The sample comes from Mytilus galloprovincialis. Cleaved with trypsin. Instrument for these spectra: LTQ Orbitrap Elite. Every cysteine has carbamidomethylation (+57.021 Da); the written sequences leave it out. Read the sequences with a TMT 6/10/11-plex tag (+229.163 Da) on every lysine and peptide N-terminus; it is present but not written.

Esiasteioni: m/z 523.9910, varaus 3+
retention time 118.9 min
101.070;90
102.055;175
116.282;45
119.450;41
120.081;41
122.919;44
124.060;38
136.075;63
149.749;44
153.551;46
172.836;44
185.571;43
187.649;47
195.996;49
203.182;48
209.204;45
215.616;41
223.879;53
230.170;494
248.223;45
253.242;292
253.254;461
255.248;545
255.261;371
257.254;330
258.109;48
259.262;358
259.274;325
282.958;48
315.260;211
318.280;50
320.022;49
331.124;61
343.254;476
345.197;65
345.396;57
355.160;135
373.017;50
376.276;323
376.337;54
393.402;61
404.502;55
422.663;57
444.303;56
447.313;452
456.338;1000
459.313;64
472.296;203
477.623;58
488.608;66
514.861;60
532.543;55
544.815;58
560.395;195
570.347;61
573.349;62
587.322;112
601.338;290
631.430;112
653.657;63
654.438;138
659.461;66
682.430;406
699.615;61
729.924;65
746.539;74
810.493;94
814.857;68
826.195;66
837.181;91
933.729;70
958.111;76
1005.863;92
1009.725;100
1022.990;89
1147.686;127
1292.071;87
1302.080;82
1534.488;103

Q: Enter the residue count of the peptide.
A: Its length is 10 residues.

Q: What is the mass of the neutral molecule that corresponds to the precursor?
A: 1568.951 Da, calculated as (m/z − 1.00728) × 3.

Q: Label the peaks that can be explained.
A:
b_2: 456.338
intact tag: 230.170
b_1: 343.254
y_2: 447.313
b_4: 682.430
y_1: 376.276
a_1: 315.260
y_3: 560.395
imm E: 102.055
a_4: 654.438
internal PEQ: 355.160
y_4: 631.430
b_5: 810.493
imm Q: 101.070

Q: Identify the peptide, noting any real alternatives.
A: LIPEQEALAK [99%]

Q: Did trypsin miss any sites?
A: Missed sites: 0.

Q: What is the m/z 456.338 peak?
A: m/z 456.338 is identified as b_2, representing the first 2 residues (LI), charge 1+.

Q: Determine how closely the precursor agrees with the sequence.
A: Since the calculated m/z is 523.9921, the error works out to -2.0 ppm.

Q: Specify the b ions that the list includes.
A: b1, b2, b4 and b5.